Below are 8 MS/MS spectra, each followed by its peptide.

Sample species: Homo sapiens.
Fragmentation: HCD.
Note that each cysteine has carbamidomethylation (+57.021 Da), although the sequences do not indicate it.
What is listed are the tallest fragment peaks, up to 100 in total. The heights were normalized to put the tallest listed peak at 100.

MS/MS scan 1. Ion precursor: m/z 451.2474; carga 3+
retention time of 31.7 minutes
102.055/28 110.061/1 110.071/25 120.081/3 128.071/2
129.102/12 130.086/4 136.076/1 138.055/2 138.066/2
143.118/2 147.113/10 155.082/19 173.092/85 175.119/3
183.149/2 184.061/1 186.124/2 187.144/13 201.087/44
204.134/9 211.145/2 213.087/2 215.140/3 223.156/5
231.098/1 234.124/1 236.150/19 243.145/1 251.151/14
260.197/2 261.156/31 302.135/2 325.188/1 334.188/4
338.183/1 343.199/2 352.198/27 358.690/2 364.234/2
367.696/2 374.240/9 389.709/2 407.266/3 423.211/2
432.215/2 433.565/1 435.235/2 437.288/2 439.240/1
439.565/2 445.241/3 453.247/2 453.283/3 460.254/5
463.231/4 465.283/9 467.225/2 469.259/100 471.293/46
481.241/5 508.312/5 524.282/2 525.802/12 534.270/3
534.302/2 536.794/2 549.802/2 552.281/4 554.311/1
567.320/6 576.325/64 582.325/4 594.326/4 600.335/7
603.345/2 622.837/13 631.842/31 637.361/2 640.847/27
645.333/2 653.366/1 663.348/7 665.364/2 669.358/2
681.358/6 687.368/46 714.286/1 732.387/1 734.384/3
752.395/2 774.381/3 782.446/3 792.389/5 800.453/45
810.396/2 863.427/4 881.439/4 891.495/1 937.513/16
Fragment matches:
- 147.11: y1
- 204.13: y2
- 261.16: y3
- 374.24: y4
- 471.29: y5
- 236.15: y5(2+)
- 600.34: y6
- 687.37: y7
- 800.45: y8
- 937.51: y9
- 469.26: y9(2+)
- 525.80: y10(2+)
- 576.33: y11(2+)
- 640.85: y12(2+)
- 201.09: b2
- 302.14: b3
- 552.28: b5
- 665.36: b6
- 752.40: b7
- 881.44: b8
- 129.10: y1-18
- 130.09: y1-17
- 186.12: y2-18
- 243.15: y3-18
- 582.33: y6-18
- 669.36: y7-18
- 782.45: y8-18
- 460.25: y9-18(2+)
- 567.32: y11-18(2+)
- 631.84: y12-18(2+)
- 534.27: b5-18
- 734.38: b7-18
- 367.70: b7-18(2+)
- 863.43: b8-18
- 432.22: b8-18(2+)
- 173.09: a2
- 524.28: a5
- 445.24: precursor-18(3+)
- 183.15: internal PL-28
- 187.14: internal TL-28
- 211.15: internal PL
- 213.09: internal ET-18
- 215.14: internal TL
- 223.16: internal LH-28
- 231.10: internal ET
- 251.15: internal LH
- 325.19: internal PLGG
- 334.19: internal TLH-18
- 338.18: internal HLS
- 352.20: internal TLH
- 364.23: internal LHL
- 465.28: internal TLHL
- 467.23: internal HLSE
- 481.24: internal ETLH
- 102.06: imm E
- 110.07: imm H
What it could be:
#1 AETLHLSEPLGGK, probability 0.99
Measured neutral mass: 1350.720 Da | Stretches of unproven order: none

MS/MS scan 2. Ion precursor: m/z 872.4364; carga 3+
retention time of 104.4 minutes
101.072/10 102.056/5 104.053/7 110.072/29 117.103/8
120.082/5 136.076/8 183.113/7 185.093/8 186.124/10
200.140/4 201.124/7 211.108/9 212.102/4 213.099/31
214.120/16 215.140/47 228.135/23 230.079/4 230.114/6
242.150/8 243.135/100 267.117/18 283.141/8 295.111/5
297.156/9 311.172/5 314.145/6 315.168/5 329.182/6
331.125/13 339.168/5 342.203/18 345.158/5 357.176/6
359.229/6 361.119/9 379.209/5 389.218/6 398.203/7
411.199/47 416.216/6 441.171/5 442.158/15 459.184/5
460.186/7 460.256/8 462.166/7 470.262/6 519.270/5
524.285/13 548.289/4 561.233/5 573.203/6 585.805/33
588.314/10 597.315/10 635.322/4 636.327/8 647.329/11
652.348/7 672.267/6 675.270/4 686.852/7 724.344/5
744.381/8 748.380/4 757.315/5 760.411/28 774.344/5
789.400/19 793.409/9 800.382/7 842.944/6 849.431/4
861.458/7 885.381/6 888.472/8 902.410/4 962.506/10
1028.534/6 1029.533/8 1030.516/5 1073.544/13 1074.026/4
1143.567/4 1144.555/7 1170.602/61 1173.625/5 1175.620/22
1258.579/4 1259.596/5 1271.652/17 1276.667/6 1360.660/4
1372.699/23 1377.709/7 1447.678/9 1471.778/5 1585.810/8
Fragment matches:
- 213.10: y2
- 314.15: y3
- 411.20: y4
- 524.29: y5
- 652.35: y6
- 789.40: y7
- 888.47: y8
- 1073.54: y10
- 1170.60: y11
- 585.81: y11(2+)
- 1271.65: y12
- 636.33: y12(2+)
- 1372.70: y13
- 686.85: y13(2+)
- 1471.78: y14
- 1585.81: y15
- 793.41: y15(2+)
- 842.94: y16(2+)
- 243.14: b2
- 342.20: b3
- 470.26: b4
- 800.38: b7
- 635.32: y6-17
- 215.14: a2
- 183.11: internal VT-18
- 186.12: internal VN-28
- 200.14: internal VQ-28
- 201.12: internal VT
- 212.10: internal QT-18
- 214.12: internal VN
- 228.14: internal VQ
- 230.08: internal ND
- 230.11: internal QT
- 242.15: internal QI
- 283.14: internal PGQ
- 297.16: internal NVT-18
- 311.17: internal VQT-18
- 315.17: internal NVT
- 329.18: internal VQT
- 331.13: internal TND
- 339.17: internal EVQ-18
- 345.16: internal MVN
- 357.18: internal EVQ
- 361.12: internal NDM
- 379.21: internal HQI
- 416.22: internal NVTT
- 459.18: internal QTND
- 460.19: internal NDMV
- 462.17: internal TNDM
- 519.27: internal PGQVH
- 647.33: internal PGQVHQ
- 101.07: imm Q
- 102.06: imm E
- 104.05: imm M
- 110.07: imm H
What it could be:
#1 IEVQTNDMVNVTTPGQVHQIPTHG, probability 0.99
Measured neutral mass: 2614.287 Da | Stretches of unproven order: I1-E2, T5-D7, G15-Q16, H23-G24

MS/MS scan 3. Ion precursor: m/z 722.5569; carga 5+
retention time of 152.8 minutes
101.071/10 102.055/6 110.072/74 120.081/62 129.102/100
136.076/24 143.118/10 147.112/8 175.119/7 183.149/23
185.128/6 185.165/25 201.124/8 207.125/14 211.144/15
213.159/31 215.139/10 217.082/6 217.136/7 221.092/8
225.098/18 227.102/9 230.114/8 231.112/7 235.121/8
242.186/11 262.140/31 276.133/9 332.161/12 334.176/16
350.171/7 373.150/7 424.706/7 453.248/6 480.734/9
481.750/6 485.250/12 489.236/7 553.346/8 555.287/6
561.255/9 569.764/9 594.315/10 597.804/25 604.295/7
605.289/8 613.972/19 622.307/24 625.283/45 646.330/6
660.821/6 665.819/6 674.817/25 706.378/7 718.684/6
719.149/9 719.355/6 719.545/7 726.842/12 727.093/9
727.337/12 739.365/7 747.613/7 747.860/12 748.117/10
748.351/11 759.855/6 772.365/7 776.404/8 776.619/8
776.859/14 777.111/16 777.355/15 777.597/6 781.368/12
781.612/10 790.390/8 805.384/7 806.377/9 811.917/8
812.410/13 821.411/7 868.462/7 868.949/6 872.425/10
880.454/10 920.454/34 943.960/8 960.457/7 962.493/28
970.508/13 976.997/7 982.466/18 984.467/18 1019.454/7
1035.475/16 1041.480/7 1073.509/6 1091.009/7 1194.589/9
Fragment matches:
- 262.14: y2
- 706.38: y6
- 821.41: y7
- 984.47: y8
- 597.80: y10(2+)
- 943.96: y16(2+)
- 225.10: b2
- 485.25: b4
- 622.31: b5
- 719.36: b6
- 424.71: b7(2+)
- 561.26: b10(2+)
- 625.28: b11(2+)
- 674.82: b12(2+)
- 748.35: b13(2+)
- 1091.01: b19(2+)
- 604.30: b5-18
- 665.82: b12-18(2+)
- 594.32: a5
- 719.15: precursor-17(5+)
- 332.16: internal SFP
- 489.24: internal PLYD
- 101.07: imm Q
- 102.06: imm E
- 110.07: imm H
- 120.08: imm F
- 136.08: imm Y
What it could be:
#1 HSLFHPEDTGQVFQVSHSFPHPLYDMSLLKN[+0.9840], probability 0.90
Measured neutral mass: 3607.748 Da | Stretches of unproven order: H1-S2, L3-F4, D8-G10, Q14-V15, S16-F19, P20-H21, P22-L23, M26-L29, K30-N31

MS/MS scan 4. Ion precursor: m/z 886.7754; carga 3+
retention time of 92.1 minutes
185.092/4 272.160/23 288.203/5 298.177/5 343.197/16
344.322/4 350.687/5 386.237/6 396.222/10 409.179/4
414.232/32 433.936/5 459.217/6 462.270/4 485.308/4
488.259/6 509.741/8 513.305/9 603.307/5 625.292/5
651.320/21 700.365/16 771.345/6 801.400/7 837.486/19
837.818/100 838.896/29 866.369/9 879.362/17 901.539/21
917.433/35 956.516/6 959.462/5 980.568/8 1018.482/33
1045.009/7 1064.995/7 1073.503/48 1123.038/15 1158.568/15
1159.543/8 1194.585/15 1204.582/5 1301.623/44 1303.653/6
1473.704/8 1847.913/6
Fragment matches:
- 488.26: y4
- 917.43: y8
- 459.22: y8(2+)
- 1018.48: y9
- 509.74: y9(2+)
- 1204.58: y11
- 1301.62: y12
- 651.32: y12(2+)
- 959.46: y19(2+)
- 1045.01: y21(2+)
- 1073.50: y22(2+)
- 1123.04: y23(2+)
- 1158.57: y24(2+)
- 272.16: b3
- 343.20: b4
- 414.23: b5
- 513.31: b6
- 1065.00: y22-17(2+)
- 396.22: b5-18
- 386.24: a5
- 485.31: a6
- 185.09: internal PS
- 298.18: internal VTP
What it could be:
#1 TGLAAVGGNAFGGLGNPSVTPNSMFGHK, probability 0.90
Measured neutral mass: 2657.304 Da | Stretches of unproven order: T1-L3, G8-N9, A10-N16, S18-V19, P21-M24, F25-K28

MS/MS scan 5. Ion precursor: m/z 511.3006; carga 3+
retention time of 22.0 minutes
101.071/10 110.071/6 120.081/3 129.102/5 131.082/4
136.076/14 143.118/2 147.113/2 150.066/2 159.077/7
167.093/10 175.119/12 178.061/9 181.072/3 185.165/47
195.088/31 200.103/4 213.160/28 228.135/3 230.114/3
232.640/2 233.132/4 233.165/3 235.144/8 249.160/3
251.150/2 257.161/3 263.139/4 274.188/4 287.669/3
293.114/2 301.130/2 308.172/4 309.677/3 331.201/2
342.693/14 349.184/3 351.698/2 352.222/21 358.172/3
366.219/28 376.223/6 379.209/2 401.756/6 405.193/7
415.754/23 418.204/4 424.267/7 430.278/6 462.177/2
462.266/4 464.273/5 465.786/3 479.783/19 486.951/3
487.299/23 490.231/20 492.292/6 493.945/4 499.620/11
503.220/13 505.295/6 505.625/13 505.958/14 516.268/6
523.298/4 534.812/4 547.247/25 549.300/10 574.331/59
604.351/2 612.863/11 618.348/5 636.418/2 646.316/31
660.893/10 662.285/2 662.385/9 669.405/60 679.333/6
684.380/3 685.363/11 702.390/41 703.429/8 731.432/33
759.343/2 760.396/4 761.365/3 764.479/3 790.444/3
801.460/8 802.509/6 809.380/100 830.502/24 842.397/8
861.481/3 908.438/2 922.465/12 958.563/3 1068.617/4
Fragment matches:
- 175.12: y1
- 274.19: y2
- 430.28: y4
- 487.30: y5
- 574.33: y6
- 287.67: y6(2+)
- 702.39: y7
- 351.70: y7(2+)
- 801.46: y8
- 1068.62: y11
- 534.81: y11(2+)
- 612.86: y12(2+)
- 669.41: y13(2+)
- 492.29: y14(3+)
- 195.09: b2
- 308.17: b3
- 464.27: b4
- 232.64: b4(2+)
- 618.35: b6
- 309.68: b6(2+)
- 731.43: b7
- 366.22: b7(2+)
- 830.50: b8
- 415.75: b8(2+)
- 958.56: b9
- 479.78: b9(2+)
- 523.30: b10(2+)
- 257.16: y2-17
- 684.38: y7-18
- 685.36: y7-17
- 342.69: y7-18(2+)
- 604.35: y12-17(2+)
- 660.89: y13-17(2+)
- 167.09: a2
- 802.51: a8
- 505.30: precursor-18(3+)
- 505.63: precursor-17(3+)
- 185.17: internal IV-28
- 213.16: internal IV
- 228.14: internal VQ
- 251.15: internal HL
- 424.27: internal LRPG
- 101.07: imm Q
- 110.07: imm H
- 505.96: precursor-17(3+) isotope
What it could be:
#1 GHLRPGIVQSGGVVR, probability 0.99
Measured neutral mass: 1530.880 Da | Stretches of unproven order: P5-G6, G12-V13

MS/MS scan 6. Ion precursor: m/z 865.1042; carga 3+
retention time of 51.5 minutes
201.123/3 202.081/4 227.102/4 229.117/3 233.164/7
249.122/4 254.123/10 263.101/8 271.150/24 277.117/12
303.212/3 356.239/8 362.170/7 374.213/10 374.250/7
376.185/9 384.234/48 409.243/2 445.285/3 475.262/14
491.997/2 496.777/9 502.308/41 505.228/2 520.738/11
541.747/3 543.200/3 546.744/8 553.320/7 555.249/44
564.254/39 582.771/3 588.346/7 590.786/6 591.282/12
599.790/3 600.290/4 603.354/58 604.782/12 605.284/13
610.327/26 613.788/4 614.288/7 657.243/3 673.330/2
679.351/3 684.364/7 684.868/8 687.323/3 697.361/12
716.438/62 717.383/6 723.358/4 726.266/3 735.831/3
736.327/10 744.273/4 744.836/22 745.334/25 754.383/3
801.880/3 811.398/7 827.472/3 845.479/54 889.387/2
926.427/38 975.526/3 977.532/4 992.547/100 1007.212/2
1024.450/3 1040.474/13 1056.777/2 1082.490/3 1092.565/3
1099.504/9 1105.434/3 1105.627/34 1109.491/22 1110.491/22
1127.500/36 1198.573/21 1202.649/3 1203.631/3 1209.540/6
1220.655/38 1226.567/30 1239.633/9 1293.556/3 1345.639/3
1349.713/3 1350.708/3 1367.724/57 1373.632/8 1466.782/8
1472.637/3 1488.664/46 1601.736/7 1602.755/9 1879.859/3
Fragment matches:
- 303.21: y2
- 374.25: y3
- 445.29: y4
- 502.31: y5
- 603.35: y6
- 716.44: y7
- 845.48: y8
- 992.55: y9
- 496.78: y9(2+)
- 1105.63: y10
- 553.32: y10(2+)
- 1220.66: y11
- 1367.72: y12
- 684.36: y12(2+)
- 1466.78: y13
- 271.15: b2
- 384.23: b3
- 610.33: b5
- 697.36: b6
- 754.38: b7
- 811.40: b8
- 926.43: b9
- 1040.47: b10
- 520.74: b10(2+)
- 1127.50: b11
- 564.25: b11(2+)
- 1226.57: b12
- 613.79: b12(2+)
- 1373.63: b13
- 687.32: b13(2+)
- 1488.66: b14
- 744.84: b14(2+)
- 1601.74: b15
- 827.47: y8-18
- 975.53: y9-17
- 1202.65: y11-18
- 1203.63: y11-17
- 1349.71: y12-18
- 1350.71: y12-17
- 254.12: b2-17
- 679.35: b6-18
- 1109.49: b11-18
- 555.25: b11-18(2+)
- 1209.54: b12-17
- 604.78: b12-18(2+)
- 735.83: b14-18(2+)
- 736.33: b14-17(2+)
- 356.24: a3
- 1099.50: a11
- 1198.57: a12
- 1345.64: a13
- 201.12: internal DI-28
- 202.08: internal NS
- 227.10: internal PE
- 229.12: internal DI
- 249.12: internal FE-28
- 263.10: internal FD
- 277.12: internal FE
- 362.17: internal VFD
- 376.19: internal FDI
- 505.23: internal DIFE
- 543.20: internal PESGGD
- 605.28: b12-18(2+) isotope
- 684.87: y12(2+) isotope
- 745.33: b14(2+) isotope
- 1110.49: b11-18 isotope
What it could be:
#1 NRIPESGGDNSVFDIFELTGAARK, probability 0.98
Measured neutral mass: 2592.291 Da | Stretches of unproven order: N1-R2, P4-E5, R23-K24

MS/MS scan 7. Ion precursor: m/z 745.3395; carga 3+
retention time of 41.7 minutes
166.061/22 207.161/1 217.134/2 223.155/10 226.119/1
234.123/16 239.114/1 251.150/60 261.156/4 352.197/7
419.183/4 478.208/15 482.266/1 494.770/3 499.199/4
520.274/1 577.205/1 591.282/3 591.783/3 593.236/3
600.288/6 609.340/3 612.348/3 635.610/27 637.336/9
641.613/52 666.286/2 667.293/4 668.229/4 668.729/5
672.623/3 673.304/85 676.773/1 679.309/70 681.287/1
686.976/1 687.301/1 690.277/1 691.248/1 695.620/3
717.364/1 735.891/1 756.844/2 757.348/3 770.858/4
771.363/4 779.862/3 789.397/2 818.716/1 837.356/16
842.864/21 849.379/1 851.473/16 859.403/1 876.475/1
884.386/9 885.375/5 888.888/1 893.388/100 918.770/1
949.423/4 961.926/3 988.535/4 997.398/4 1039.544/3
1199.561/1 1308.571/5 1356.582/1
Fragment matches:
- 261.16: y2
- 478.21: y4
- 593.24: y5
- 837.36: y7
- 419.18: y7(2+)
- 997.40: y8
- 499.20: y8(2+)
- 1356.58: y11
- 756.84: y12(2+)
- 842.86: y14(2+)
- 893.39: y15(2+)
- 961.93: y16(2+)
- 641.61: y16(3+)
- 679.31: y17(3+)
- 884.39: y15-18(2+)
- 352.20: internal IHT
- 577.21: internal PFDGC
- 691.25: internal PFDGCN
- 757.35: y12(2+) isotope
What it could be:
#1 [+42.0106]-RIHTGDRPYVCPFDGCNK, probability 0.90
Measured neutral mass: 2232.997 Da | Stretches of unproven order: G5-D6, P8-V10, P12-F13, G15-C16, N17-K18

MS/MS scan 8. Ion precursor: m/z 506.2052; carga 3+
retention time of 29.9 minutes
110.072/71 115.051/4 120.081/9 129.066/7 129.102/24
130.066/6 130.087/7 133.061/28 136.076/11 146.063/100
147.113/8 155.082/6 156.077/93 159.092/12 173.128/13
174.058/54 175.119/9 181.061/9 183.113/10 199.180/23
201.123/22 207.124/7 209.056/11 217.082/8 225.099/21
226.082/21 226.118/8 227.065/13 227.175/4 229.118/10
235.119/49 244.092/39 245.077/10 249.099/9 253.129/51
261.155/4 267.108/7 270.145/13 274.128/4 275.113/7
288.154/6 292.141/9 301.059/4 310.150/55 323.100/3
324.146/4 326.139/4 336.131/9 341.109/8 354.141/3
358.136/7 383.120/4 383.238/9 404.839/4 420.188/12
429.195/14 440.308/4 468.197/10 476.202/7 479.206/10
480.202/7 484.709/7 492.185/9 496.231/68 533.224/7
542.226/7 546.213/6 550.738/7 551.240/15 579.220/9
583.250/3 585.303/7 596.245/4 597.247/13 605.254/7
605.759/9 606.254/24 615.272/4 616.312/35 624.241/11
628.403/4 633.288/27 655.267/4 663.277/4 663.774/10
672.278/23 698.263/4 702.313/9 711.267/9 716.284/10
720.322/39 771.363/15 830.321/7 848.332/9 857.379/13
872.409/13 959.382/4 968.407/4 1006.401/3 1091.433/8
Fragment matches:
- 156.08: y1
- 253.13: y2
- 310.15: y3
- 496.23: y4
- 633.29: y5
- 720.32: y6
- 857.38: y7
- 429.20: y7(2+)
- 550.74: y9(2+)
- 672.28: y11(2+)
- 174.06: b1
- 235.12: y2-18
- 292.14: y3-18
- 702.31: y6-18
- 420.19: y7-18(2+)
- 968.41: y8-18
- 484.71: y8-18(2+)
- 542.23: y9-17(2+)
- 605.76: y10-18(2+)
- 606.25: y10-17(2+)
- 663.28: y11-18(2+)
- 146.06: a1
- 155.08: internal GP
- 225.10: internal HS
- 244.09: internal DQ
- 249.10: internal EH-18
- 267.11: internal EH
- 324.15: internal HW
- 336.13: internal EHS-18
- 354.14: internal EHS
- 358.14: internal DQN
- 468.20: internal SHWG
- 110.07: imm H
- 159.09: imm W
What it could be:
#1 [+42.0106]-MDQNEHSHWGPH, probability 0.99
Measured neutral mass: 1515.594 Da | Stretches of unproven order: D2-Q3, N4-E5